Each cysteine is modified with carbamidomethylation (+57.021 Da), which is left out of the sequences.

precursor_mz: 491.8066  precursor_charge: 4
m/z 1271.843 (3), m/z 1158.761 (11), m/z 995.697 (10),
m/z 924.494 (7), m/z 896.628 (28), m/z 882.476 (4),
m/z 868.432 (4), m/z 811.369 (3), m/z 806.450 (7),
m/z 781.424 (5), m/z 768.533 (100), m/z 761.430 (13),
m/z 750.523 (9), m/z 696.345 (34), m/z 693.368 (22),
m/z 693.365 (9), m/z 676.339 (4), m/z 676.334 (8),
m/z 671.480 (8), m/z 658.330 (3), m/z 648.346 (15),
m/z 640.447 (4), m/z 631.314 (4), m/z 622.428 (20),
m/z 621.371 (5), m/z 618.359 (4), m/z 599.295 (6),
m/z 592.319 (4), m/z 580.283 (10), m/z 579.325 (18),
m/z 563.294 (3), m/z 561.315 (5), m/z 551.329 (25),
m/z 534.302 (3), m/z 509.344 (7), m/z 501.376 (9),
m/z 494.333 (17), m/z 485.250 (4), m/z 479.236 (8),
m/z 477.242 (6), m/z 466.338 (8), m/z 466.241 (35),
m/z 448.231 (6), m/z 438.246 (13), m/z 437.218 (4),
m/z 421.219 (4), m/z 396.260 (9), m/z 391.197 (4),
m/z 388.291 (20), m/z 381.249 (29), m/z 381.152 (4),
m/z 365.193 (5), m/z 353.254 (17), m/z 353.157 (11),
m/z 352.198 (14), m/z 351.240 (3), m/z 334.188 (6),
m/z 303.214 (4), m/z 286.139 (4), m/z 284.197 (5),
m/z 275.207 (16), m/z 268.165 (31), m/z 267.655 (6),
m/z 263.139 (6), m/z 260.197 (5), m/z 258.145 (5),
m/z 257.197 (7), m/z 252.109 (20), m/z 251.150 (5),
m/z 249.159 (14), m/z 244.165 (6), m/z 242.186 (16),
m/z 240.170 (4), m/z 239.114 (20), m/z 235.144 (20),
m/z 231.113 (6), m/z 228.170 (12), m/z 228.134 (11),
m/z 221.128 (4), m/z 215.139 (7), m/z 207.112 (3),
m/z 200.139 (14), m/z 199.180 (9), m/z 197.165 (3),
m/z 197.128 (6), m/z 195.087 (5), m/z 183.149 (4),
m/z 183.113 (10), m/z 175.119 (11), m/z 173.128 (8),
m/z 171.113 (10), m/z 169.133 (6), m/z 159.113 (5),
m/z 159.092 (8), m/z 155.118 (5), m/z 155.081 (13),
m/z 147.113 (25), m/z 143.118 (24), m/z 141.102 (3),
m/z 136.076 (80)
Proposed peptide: LTHNINLYVKPGLILKK
ID confidence: 99%
Elemental formula: C93H158N24O22; Calculated mass: 1963.1983 Da; Share of listed intensity explained: 55%; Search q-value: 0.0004; From protein: Nucleolar preribosomal GTPase, putative (PF3D7_0528800, Q8I3H9); Location: 347-363; Order not fixed by the main ion series: L1-T2, G12-L13
Fragment assignments:
136.08: immonium Y
147.11: y1
197.13: b2-H2O
215.14: b2
257.20: y2-H2O
268.17: internal-PGL
275.21: y2
284.20: internal-GLI
334.19: b3-H2O
352.20: b3
353.16: internal-THN
365.19: internal-HNI
381.25: internal-PGLI
388.29: y3
391.20: internal-NLY
396.26: internal-KPGL
438.25: a4
448.23: b4-H2O
466.24: b4
479.24: internal-HNIN
494.33: internal-PGLIL
501.38: y4
551.33: a5
561.32: b5-H2O
579.33: b5
622.43: internal-PGLILK
671.48: y6
676.34: b6-NH3
693.37: b6
768.53: y7
806.45: b7
896.63: y8
995.70: y9
1158.76: y10
1271.84: y11

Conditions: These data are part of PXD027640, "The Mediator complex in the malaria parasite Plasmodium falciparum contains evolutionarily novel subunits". This sample is of Plasmodium falciparum 3D7 origin. Co-immunoprecipitation of HA-tagged PfMed31 from P. falciparum 3D7 parasites; bound proteins analysed by LC-MS/MS on a Q Exactive. Protease: trypsin. Source instrument: Q Exactive.